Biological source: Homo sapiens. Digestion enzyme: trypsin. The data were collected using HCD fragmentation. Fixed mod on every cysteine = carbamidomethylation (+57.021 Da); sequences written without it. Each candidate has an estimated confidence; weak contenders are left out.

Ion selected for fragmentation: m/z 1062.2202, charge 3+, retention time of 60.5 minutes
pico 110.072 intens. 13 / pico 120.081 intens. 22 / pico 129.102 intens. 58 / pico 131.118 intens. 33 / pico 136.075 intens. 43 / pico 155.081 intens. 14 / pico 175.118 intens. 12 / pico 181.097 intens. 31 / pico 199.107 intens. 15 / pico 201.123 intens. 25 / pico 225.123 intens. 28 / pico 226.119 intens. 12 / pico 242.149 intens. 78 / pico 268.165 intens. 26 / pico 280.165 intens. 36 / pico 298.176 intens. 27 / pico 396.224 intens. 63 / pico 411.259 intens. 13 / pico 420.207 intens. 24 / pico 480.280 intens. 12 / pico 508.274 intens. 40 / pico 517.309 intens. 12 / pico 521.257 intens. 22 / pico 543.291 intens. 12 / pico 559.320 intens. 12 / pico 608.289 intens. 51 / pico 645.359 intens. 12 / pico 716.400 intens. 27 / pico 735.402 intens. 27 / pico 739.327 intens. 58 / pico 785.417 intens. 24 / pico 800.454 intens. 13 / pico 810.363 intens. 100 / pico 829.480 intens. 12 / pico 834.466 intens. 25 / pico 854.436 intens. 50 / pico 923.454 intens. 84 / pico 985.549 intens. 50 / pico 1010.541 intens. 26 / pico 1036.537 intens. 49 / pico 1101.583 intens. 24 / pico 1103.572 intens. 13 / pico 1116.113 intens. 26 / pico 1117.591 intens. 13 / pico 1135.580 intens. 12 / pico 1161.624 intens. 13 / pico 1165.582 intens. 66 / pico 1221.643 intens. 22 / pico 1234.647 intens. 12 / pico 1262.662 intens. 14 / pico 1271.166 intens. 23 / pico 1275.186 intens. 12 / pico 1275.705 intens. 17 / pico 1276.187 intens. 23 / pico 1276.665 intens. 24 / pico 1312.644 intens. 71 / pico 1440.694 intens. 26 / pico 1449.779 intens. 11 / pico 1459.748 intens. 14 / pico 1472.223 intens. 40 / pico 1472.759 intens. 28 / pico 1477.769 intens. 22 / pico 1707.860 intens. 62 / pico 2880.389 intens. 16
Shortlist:
#1 IQTDSVVATLKASYPGLQFEIIAMSTTGDK	very high, 99%
Mods: none | Elemental formula: C141H230N34O47S | Theoretical neutral mass: 3183.6373 Da | Protein match: Porphobilinogen deaminase (HMBS, P08397) | Residues: 33-62 | Precursor neutral mass: 3183.639 Da | Order not fixed by the main ion series: I1-Q2, T3-V6, A8-T9, L10-Y14, P15-L17, T27-K30
Annotated peaks: imm F (120.081), y1-18 (129.102), imm Y (136.075), internal-PG (155.081), b2-17 (225.123), b2 (242.149), internal-PGL (268.165), internal-PGLQ (396.224), y4 (420.207), y5 (521.257), internal-PGLQF (543.291), y6 (608.289), y7 (739.327), y8 (810.363), y16^2 (854.436), y9 (923.454), b19^2 (1010.541), y10 (1036.537), y21^2 (1135.580), y11 (1165.582), y23^2 (1221.643), y24-17^2 (1262.662), y24^2 (1271.166), y12 (1312.644), y13 (1440.694), b14 (1477.769), y16 (1707.860)